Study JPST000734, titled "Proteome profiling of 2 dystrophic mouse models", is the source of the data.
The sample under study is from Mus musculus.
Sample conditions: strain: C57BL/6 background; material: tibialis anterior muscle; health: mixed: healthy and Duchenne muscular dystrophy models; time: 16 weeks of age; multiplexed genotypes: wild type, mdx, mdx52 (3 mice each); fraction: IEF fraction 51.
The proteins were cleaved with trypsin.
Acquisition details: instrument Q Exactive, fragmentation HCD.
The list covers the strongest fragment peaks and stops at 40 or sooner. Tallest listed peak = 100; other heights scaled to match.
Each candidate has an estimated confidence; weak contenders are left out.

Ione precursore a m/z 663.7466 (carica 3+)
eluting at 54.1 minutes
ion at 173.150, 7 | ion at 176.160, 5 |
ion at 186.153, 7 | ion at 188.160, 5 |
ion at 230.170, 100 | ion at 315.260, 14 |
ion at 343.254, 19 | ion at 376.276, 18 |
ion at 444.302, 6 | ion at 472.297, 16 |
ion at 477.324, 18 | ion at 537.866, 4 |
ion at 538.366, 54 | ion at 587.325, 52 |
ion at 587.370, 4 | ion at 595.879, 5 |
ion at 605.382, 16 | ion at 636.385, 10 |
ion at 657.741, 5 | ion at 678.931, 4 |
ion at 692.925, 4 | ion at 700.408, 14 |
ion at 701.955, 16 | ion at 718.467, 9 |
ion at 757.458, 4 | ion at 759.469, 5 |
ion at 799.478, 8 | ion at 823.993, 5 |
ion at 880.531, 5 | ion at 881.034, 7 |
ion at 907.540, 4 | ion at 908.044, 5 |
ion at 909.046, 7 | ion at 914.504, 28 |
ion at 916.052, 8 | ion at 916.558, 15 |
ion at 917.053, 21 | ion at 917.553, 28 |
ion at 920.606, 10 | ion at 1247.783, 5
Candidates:
* (tmt)-LQ(deam)DLVDK(tmt)LQTK(tmt), probability 0.99
Chemical formula: C81[13C]12H160N17[15N]3O26; Calculated monoisotopic mass: 1988.2126 Da; Precursor error: +2.7 ppm; Protein's organism: Mus musculus; Observed mass: 1988.218 Da
Fragment matches:
  230.17 whole tag
  315.26 a1
  343.25 b1
  376.28 y1
  444.30 a2
  472.30 b2
  477.32 y2
  538.37 y5++
  587.33 b3
  587.37 y3-H2O
  595.88 y6++
  605.38 y3
  636.39 b7++
  657.74 parent-H2O+++
  692.93 b8++
  700.41 b4
  701.96 y8++
  718.47 y4
  759.47 y9++
  799.48 b5
  823.99 y10++
  914.50 b6